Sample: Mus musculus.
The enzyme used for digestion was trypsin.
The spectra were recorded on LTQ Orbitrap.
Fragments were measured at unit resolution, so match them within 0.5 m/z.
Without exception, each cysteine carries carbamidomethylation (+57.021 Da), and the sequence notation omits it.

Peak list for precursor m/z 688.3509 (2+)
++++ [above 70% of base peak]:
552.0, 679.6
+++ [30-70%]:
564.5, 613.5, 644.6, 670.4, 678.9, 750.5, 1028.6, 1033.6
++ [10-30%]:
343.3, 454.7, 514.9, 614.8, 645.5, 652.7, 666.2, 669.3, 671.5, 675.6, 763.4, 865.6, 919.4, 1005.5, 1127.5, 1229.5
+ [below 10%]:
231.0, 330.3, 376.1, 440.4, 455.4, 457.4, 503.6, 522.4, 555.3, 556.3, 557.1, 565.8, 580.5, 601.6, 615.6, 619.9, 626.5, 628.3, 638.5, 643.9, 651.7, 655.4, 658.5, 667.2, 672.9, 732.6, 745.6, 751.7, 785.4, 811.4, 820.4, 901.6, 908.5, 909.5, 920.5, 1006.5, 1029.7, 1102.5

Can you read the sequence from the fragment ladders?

The precursor, m/z 688.3509 with charge state 2+, has neutral mass 1374.687 Da.

y-ion series, C-terminus onward, starting at 19.018 (water plus a proton):
y? 343.3: +324.3 = an unassigned stretch
y? 457.4: +114.1 = N
y? 613.5: +156.1 = a gap that could be R, or G + V
y? 750.5: +137.0 = H
y? 865.6: +115.1 = D
y? 1028.6: +163.0 = Y
y? 1127.5: +98.9 = V
Difference between MH+ and the last y ion: 248.2 = a gap that could be F + T, or M(+15.99) + T

The b series goes from the N-terminus, and its starting value is a proton (1.007):
b? 763.4: +762.4 = an unassigned stretch
b? 820.4: +57.0 = G
b? 919.4: +99.0 = V
b? 1033.6: +114.2 = N
b? 1229.5: +195.9 = a gap that could be P + V
Step from the final b ion to the whole peptide (MH+ - H2O): 128.2 = K/Q

These steps get as far as [248.2 Da]VYDHGVN[195.9 Da](K/Q), leaving the gaps open.

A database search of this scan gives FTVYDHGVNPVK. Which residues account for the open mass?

Gap 248.2 -> FT (248.116)
Gap 195.9 -> PV (196.121)
Whole peptide: calculated 1374.693 Da, measured 1374.687.

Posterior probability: 99%
Ions assigned:
330.3 → b(3)-18
343.3 → y(3)
457.4 → y(4)
514.9 → y(9)^2
564.5 → y(10)^2
613.5 → y(6)
614.8 → y(11)^2
679.6 → p-18^2
732.6 → y(7)-18
750.5 → y(7)
751.7 → y(7) isotope
763.4 → b(6)
820.4 → b(7)
865.6 → y(8)
901.6 → b(8)-18
919.4 → b(8)
920.5 → b(8) isotope
1005.5 → a(9)
1028.6 → y(9)
1029.7 → y(9) isotope
1033.6 → b(9)
1127.5 → y(10)
1229.5 → b(11)